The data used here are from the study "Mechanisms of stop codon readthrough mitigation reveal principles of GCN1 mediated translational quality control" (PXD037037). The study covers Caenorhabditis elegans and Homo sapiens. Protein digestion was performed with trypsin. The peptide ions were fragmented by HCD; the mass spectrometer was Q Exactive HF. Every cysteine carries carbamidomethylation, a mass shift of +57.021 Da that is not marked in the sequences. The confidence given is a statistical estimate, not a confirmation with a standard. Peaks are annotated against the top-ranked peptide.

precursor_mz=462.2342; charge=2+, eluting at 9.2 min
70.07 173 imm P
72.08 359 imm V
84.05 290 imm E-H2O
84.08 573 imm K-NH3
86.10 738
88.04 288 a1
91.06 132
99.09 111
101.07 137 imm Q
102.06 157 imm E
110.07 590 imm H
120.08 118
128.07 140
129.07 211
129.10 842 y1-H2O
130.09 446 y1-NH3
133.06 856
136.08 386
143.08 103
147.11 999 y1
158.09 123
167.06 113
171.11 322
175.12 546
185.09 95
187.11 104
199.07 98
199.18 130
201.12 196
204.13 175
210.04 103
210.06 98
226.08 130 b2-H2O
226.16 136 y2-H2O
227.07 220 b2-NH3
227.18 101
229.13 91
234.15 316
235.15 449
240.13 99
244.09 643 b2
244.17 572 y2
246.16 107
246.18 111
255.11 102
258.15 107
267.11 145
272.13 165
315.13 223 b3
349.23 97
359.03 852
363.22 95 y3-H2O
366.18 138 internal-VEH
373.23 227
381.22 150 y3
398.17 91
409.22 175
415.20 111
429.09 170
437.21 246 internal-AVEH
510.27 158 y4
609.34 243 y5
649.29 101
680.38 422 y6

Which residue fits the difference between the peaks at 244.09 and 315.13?
They sit 71.04 apart, and that matches alanine (A) (residue mass 71.04).

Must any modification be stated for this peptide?
Modifications to report: none.

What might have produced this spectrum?
DQAVEHPK
ID confidence: 99%
Lower-ranked matches: none in contention